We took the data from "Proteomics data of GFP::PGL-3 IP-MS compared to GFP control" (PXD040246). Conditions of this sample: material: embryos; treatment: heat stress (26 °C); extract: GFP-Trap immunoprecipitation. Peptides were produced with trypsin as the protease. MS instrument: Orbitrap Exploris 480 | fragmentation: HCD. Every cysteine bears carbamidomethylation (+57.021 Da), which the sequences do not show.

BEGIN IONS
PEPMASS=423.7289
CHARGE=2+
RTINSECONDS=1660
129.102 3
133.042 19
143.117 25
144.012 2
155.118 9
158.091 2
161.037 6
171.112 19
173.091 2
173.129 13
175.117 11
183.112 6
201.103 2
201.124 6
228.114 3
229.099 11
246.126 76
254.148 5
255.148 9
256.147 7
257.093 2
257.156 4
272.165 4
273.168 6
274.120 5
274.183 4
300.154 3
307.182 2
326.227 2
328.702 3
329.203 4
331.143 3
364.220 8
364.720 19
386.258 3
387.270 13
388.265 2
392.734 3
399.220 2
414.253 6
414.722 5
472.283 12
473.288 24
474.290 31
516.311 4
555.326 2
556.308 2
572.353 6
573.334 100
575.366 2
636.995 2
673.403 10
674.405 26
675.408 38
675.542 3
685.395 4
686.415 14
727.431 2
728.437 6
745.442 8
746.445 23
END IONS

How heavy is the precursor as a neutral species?
M = (m/z − 1.00728) × 2 = 845.443 Da.

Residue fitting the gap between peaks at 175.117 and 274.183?
A difference of 99.066 is observed; it matches valine (V), residue mass 99.068.

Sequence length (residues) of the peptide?
Peptide length = 7 residues.

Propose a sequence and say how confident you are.
CLGELVR
Posterior probability: 99%

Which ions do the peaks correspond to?
573.334: y_5
246.126: a_2
143.117: internal-LG-CO
133.042: a_1
171.112: internal-LG
686.415: y_6
387.270: y_3
175.117: y_1
274.120: b_2
414.722: p-H2O 2+
516.311: y_4
274.183: y_2
257.156: y_2-NH3
331.143: b_3
300.154: internal-LGE
158.091: y_1-NH3
555.326: y_5-H2O
556.308: y_5-NH3
399.220: internal-GELV